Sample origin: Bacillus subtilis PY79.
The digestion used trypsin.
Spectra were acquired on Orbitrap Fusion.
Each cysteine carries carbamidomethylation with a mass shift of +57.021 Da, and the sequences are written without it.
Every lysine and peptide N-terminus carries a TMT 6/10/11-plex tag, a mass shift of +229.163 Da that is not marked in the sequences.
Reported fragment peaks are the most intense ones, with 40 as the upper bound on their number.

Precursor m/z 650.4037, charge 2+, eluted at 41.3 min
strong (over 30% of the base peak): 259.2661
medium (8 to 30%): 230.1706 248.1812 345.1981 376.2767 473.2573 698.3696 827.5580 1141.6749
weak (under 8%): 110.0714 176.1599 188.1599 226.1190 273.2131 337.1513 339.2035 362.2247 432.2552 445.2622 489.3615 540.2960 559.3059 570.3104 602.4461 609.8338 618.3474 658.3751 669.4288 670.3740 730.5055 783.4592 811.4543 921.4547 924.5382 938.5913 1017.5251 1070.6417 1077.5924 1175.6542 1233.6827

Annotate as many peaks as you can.
376.2767 -> y1, 489.3615 -> y2, 602.4461 -> y3, 730.5055 -> y4, 827.5580 -> y5, 345.1981 -> b1, 473.2573 -> b2, 570.3104 -> b3, 698.3696 -> b4, 811.4543 -> b5, 924.5382 -> b6, 938.5913 -> y6-NH3, 445.2622 -> a2, 670.3740 -> a4, 783.4592 -> a5, 339.2035 -> int(PQL), 230.1706 -> whole tag

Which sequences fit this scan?
#1 DQPQLIK [confident]

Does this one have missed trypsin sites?
None present.

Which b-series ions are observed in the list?
b1, b2, b3, b4, b5 and b6.

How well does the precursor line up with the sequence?
Theoretical m/z = 650.4055, thus error = -2.7 ppm.

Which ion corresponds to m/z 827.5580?
m/z 827.5580: y5, the last 5 residues (PQLIK), charge 1+.